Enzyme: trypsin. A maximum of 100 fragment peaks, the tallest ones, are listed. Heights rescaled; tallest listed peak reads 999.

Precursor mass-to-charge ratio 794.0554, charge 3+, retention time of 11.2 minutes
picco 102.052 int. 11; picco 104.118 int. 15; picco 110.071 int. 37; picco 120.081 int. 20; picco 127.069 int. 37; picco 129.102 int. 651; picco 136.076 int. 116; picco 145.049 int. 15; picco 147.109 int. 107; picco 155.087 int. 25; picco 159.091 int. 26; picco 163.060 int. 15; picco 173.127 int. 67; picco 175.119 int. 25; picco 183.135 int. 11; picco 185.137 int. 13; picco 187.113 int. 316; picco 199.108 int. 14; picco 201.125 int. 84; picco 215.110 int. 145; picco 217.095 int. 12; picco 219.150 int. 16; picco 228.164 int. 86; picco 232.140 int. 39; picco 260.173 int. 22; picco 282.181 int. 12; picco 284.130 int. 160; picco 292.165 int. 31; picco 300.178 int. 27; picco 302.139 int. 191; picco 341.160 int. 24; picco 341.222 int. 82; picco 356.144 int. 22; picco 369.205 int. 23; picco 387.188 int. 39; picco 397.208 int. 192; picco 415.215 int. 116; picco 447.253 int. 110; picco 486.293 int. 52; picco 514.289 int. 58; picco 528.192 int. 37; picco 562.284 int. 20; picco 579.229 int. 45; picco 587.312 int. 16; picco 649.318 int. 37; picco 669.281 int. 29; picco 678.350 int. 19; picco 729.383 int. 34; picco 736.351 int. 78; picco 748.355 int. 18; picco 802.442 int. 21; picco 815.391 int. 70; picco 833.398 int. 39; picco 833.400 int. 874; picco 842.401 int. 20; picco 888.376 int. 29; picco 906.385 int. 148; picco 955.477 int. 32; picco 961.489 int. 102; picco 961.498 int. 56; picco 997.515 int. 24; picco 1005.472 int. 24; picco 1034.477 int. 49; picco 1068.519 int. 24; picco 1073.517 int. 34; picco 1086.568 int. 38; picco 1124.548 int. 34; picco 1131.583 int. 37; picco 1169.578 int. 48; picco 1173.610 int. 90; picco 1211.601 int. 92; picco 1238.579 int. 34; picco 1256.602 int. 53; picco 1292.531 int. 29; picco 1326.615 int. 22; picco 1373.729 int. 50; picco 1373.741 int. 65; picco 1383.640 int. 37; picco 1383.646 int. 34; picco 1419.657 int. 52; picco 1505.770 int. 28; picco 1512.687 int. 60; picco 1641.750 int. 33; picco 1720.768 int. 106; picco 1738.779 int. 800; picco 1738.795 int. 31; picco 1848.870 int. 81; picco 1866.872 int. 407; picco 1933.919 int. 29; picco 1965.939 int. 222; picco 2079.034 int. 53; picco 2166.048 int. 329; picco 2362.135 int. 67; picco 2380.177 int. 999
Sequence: DVSIVKPEEGDSYKPSSDGGSVK - near certain, 99%
Modifications: none | Formula: C101H162N26O40 | Matched intensity: 62% | Bonds covered: 17 of 22 | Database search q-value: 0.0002 | Measured neutral mass: 2379.144 Da
Interpreted peaks:
447.253  y5+
562.284  y6+
649.318  y7+
736.351  y8+
833.400  y9+
961.498  y10+
1124.548  y11+
1211.601  y12+
1326.615  y13+
1383.640  y14+
1512.687  y15+
1641.750  y16+
1738.779  y17+
1866.872  y18+
1965.939  y19+
2079.034  y20+
2166.048  y21+
302.139  b3+
415.215  b4+
514.289  b5+
997.515  b9+
1169.578  b11+
1256.602  b12+
1419.657  b13+
1933.919  b18+
129.102  y1-H2O+
815.391  y9-H2O+
1720.768  y17-H2O+
1848.870  y18-H2O+
284.130  b3-H2O+
397.208  b4-H2O+
1238.579  b12-H2O+
486.293  a5+
173.127  SI-CO internal
201.125  SI internal
292.165  YK internal
356.144  PEE internal
528.192  PEEGD internal
136.076  imm(Y)